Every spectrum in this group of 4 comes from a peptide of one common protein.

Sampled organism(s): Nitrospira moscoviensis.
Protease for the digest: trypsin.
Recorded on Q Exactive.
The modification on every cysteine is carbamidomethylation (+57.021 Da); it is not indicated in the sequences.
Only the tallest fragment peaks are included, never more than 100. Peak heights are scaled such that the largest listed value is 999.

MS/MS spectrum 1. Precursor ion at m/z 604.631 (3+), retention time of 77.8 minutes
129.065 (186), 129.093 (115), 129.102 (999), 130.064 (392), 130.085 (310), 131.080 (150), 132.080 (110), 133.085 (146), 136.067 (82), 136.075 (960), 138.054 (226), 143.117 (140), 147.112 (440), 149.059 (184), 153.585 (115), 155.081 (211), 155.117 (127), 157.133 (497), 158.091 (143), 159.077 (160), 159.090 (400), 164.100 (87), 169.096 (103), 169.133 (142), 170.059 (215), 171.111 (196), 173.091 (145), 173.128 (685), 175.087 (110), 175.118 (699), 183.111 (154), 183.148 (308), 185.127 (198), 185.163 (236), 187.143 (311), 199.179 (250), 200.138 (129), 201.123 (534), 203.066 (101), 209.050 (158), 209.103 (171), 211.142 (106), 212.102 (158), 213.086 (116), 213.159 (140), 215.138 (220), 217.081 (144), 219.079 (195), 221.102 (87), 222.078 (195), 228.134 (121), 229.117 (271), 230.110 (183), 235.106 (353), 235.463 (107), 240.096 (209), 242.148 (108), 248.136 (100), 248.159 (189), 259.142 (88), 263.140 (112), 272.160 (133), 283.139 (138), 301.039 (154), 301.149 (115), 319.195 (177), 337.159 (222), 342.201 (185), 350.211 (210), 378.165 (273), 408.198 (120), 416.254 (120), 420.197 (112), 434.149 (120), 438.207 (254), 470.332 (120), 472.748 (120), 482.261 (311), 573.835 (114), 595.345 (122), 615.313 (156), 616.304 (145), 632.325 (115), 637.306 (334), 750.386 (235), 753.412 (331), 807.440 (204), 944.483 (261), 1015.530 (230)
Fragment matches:
129.102: y1-H2O
130.085: y1-NH3
136.075: imm. Y
147.112: y1
173.128: a2
183.111: b2-H2O
201.123: b2
248.159: y2
272.160: b3
319.195: y3
482.261: y4
595.345: y5
753.412: y7
Putative IDs:
1. SLAM(+15.99)YYSNLGTIYATK [0.99]

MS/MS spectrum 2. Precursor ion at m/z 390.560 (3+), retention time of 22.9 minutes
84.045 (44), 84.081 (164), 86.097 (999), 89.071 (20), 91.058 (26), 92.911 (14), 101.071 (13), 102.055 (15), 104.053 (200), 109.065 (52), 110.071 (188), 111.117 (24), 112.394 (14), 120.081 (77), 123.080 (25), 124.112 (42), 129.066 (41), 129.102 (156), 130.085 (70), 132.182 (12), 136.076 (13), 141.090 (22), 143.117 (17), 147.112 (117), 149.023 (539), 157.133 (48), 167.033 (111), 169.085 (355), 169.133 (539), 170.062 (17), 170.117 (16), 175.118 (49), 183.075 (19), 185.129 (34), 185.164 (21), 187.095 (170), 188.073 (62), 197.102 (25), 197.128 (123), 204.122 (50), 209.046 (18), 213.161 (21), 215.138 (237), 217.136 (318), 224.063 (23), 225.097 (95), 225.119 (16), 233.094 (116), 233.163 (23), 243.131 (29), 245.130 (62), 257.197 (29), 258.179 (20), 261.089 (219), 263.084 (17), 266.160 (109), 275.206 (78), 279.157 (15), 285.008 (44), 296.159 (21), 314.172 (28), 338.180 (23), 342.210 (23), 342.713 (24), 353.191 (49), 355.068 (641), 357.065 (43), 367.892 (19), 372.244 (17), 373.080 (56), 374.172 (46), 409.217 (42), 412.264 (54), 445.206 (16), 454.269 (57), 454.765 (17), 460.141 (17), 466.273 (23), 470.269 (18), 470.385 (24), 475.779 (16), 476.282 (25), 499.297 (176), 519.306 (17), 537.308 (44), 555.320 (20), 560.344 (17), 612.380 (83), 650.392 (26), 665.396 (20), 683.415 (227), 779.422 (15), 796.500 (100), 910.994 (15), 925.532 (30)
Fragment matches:
84.045: imm. E-H2O
84.081: imm. K-NH3
86.097: imm. L/I
102.055: imm. E
104.053: imm. M
110.071: imm. H
129.102: y1-H2O
130.085: y1-NH3
147.112: y1
217.136: a2
245.130: b2
257.197: y2-H2O
258.179: y2-NH3
275.206: y2
338.180: int(LSH)
342.210: y6++
353.191: int(SHK)
374.172: b3
409.217: int(ALSH)
412.264: y3
445.206: int(MEIA)
454.269: y8-H2O++
454.765: y8-NH3++
466.273: int(LSHK)
499.297: y4
612.380: y5
683.415: y6
796.500: y7
925.532: y8
Putative IDs:
1. LMEIALSHKK [0.99]

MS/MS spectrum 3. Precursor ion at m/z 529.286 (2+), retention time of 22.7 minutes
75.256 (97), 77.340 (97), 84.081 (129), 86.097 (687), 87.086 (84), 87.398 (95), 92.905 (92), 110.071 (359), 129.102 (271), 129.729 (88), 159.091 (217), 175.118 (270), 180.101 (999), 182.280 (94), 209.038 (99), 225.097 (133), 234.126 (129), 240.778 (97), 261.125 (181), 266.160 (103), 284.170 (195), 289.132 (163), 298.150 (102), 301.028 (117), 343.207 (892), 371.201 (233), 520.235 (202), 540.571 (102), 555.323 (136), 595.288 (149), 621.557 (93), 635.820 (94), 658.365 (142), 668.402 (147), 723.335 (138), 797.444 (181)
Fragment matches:
84.081: imm. K-NH3
86.097: imm. L/I
110.071: imm. H
129.102: y1-H2O
261.125: b2
266.160: y2-H2O
284.170: y2
371.201: y3
555.323: y5
668.402: y6
797.444: y7
Putative IDs:
1. LM(+15.99)EIALSHK [0.99]

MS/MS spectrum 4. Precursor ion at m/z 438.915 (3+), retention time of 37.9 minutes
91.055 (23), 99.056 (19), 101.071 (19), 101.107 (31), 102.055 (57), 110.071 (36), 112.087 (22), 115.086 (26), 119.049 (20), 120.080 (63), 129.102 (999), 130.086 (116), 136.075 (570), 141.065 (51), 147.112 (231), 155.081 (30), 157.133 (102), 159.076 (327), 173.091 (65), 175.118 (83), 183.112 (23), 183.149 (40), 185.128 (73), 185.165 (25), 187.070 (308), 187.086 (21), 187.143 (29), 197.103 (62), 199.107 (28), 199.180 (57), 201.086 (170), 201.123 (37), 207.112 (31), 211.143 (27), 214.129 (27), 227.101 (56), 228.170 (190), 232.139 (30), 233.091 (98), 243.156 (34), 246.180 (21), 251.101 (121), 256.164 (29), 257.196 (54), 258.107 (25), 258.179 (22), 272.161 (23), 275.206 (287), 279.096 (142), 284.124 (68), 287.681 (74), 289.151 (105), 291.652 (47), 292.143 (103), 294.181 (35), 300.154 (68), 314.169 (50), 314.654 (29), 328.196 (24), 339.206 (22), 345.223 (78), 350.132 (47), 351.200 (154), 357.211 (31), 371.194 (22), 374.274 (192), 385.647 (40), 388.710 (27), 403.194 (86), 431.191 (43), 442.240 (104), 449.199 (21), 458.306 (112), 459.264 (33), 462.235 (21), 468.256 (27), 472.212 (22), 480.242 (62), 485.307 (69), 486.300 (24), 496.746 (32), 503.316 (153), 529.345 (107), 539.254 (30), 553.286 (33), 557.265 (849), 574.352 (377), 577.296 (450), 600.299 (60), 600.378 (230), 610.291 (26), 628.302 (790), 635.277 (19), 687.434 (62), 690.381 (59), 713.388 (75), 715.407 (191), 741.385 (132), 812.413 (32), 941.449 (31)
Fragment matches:
99.056: b2-NH3++
101.107: imm. K
102.055: imm. E
112.087: imm. R-NH3
129.102: y1-H2O
130.086: y1-NH3
147.112: y1
197.103: b2-NH3
214.129: b2
243.156: y4-H2O++
256.164: int(ALA)
257.196: y2-H2O
258.179: y2-NH3
275.206: y2
287.681: y5++
300.154: int(DAL)
314.169: int(LAE)
314.654: b6++
357.211: int(EVK)
371.194: b7++
374.274: y3
442.240: b4
462.235: b9-H2O++
485.307: y4-H2O
503.316: y4
539.254: b5-H2O
557.265: b5
574.352: y5
610.291: b6-H2O
628.302: b6
687.434: y6
713.388: a7
741.385: b7
Putative IDs:
1. GRLDDALAEVKK [0.99]
Likely co-fragmented peptide: YDAALLGR [z=2] - y1 175.118, y2 232.139, b2 279.096, y3 345.223, b3 350.132, y4 458.306, y5 529.345, y6 600.378, y7 715.407

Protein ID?
Uncharacterized protein (NITMOv2_3620, A0A0K2GHC3).

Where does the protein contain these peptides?
GRLDDALAEVKK (58-69), SLAMYYSNLGTIYATK (84-99), LMEIALSHK (202-210), LMEIALSHKK (202-211).

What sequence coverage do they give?
38 of the 270 residues, or 14%.